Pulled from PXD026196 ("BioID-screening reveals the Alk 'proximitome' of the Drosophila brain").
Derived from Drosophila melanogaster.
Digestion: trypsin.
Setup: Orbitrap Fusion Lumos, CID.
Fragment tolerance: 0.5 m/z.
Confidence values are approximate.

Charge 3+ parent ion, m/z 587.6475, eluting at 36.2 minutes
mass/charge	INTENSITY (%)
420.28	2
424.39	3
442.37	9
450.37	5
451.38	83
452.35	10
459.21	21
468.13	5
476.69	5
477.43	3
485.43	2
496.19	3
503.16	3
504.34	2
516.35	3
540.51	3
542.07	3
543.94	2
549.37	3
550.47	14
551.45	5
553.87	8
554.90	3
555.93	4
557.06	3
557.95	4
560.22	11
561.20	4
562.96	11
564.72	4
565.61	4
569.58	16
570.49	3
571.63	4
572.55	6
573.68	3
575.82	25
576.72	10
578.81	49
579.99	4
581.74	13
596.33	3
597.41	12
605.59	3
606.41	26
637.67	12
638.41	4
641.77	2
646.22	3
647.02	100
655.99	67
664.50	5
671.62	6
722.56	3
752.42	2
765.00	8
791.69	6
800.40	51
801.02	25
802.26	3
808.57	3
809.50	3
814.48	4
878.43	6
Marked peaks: 451.38 y1 +K[+304.2071], 550.47 y2 +V, 637.67 y3 +S, 752.42 y4 +D, 664.50 b5, 808.57 b7 +GS, 562.96 b11(2+), 606.41 b12(2+) +S, 655.99 b13(2+) +V, 597.41 b12-H2O(2+), 647.02 b13-H2O(2+), 581.74 precursor-H2O(3+), 452.35 y1+i, 551.45 y2+i
Candidate peptides:
* [+304.2071]-SSGGAGSGSGDSVK[+304.2071] [0.99]
Modifications: a TMTpro tag on the N-terminus and a TMTpro tag on K14
Elemental formula: C59[13C]14H123N17[15N]4O28
Precursor mass error: +0.5 ppm
Bond coverage: 6 of 13
Observed mass: 1759.921 Da
Residues the ladder does not order: S1-A5, G6-S7, G8-G10